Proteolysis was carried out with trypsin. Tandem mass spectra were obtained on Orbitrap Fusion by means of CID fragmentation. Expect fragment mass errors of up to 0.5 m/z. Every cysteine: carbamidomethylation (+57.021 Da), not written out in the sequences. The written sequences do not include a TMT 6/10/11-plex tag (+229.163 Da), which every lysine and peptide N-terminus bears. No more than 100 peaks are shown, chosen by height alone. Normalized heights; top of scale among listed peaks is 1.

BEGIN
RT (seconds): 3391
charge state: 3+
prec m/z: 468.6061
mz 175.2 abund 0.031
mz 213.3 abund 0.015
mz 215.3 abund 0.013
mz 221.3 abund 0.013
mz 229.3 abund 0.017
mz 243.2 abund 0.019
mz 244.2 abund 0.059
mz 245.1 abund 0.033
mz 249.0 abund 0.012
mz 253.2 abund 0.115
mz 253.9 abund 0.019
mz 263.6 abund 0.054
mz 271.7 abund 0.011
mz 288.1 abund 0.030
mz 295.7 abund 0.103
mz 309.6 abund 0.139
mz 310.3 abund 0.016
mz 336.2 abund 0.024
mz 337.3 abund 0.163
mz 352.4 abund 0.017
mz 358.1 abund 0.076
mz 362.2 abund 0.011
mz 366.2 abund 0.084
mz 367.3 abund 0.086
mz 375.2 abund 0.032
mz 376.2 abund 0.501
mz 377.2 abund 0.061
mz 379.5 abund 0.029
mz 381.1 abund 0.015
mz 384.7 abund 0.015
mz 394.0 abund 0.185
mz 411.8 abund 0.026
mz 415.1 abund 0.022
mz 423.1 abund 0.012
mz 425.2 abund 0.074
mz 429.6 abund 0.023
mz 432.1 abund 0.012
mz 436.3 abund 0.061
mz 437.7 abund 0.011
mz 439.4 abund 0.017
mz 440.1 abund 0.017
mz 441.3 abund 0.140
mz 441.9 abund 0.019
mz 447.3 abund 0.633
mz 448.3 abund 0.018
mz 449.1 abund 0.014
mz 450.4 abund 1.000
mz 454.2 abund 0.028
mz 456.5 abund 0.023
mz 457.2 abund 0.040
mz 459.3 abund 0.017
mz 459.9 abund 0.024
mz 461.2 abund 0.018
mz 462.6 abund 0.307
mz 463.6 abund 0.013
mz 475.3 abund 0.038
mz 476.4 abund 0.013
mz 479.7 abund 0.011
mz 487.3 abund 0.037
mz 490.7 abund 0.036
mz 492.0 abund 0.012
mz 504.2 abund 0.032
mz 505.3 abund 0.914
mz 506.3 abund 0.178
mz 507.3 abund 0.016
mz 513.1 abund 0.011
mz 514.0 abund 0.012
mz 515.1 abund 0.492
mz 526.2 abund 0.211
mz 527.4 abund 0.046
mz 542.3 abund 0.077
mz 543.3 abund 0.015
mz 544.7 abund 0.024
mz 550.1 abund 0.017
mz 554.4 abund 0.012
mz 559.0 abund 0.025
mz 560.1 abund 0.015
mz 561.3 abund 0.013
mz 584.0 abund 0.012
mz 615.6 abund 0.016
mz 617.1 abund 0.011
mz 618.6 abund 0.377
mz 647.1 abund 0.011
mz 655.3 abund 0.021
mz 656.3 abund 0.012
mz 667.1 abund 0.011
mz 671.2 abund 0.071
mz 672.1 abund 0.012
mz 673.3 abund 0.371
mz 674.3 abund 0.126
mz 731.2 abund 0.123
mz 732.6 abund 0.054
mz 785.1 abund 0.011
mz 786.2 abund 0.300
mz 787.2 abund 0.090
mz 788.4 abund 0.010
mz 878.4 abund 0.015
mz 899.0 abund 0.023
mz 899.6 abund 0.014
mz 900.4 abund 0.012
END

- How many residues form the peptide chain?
  Its length is 9 residues.

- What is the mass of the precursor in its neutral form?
  1402.796 Da, where the mass equals 3 times (m/z − 1.00728).

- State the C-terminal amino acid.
  Arginine (R)

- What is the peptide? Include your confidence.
  QM[Oxidation]LLFTHIR
Probability correct: 0.99
Other contenders: none in contention

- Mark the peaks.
  450.4 is y7++, 505.3 is b2, 673.3 is y5, 462.6 is parent-H2O+++, 786.2 is y6, 526.2 is y4, 394.0 is y6++, 506.3 is b2 isotope, 337.3 is y5++, 441.3 is y7-H2O++, 309.6 is b3++, 674.3 is y5 isotope, 731.2 is b4, 253.2 is b2++, 787.2 is y6 isotope, 366.2 is b4++, 358.1 is b1, 425.2 is y3, 263.6 is y4++, 527.4 is y4 isotope, 175.2 is y1, 288.1 is y2, 559.0 is b7++

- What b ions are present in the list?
  b1, b2, b3, b4 and b7.

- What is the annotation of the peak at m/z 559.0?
  The signal at m/z 559.0 is annotated b7++: the first 7 residues (QMLLFTH), charge 2+.